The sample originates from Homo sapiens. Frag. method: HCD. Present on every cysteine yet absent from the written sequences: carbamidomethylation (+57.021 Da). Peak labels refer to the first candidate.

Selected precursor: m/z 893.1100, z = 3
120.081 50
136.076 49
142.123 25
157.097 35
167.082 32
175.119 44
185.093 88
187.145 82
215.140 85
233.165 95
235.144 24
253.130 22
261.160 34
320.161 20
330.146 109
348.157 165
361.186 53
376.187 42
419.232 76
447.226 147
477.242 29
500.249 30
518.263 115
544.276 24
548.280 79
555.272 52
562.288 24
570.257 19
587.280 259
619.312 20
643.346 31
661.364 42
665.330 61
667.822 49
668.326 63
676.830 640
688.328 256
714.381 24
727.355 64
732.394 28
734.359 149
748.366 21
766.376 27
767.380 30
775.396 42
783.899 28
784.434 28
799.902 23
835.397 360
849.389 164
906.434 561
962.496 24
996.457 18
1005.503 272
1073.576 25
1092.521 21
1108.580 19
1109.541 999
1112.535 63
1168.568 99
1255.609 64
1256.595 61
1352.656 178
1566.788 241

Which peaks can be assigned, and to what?
y1 +R at 175.119, y3 +GE at 361.186, y5 +PE at 587.280, y6 +T at 688.328, y7 +F at 835.397, y8 +A at 906.434, y9 +V at 1005.503, y10 +Y at 1168.568, y11 +S at 1255.609, y12 +P at 1352.656, y12^2+ at 676.830, y13^2+ +T at 727.355, y14 +I at 1566.788, y14^2+ at 783.899, y5-17 at 570.257, y12-18^2+ at 667.822, b7-18 at 766.376, a2 at 215.140, int. PS-28 at 157.097, int. PS-18 at 167.082, int. PS at 185.093, int. AFT at 320.161, int. PSY-18 at 330.146, int. PSY at 348.157, int. VAFT at 419.232, int. PSYV at 447.226, int. PSYVA at 518.263, int. PSYVAF at 665.330, F immonium at 120.081, Y immonium at 136.076, y12-18^2+ isotope at 668.326

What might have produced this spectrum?
EIIANDQGNRITPSYVAFTPEGER
Match confidence: 99%

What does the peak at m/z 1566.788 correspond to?
The peak at m/z 1566.788 belongs to y14, i.e. the last 14 residues (ITPSYVAFTPEGER), charge 1+.

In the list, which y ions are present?
y1, y3, y5, y6, y7, y8, y9, y10, y11, y12, y13 and y14.

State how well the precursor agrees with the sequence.
The calculated m/z comes out at 893.1121, for an error of -2.3 ppm.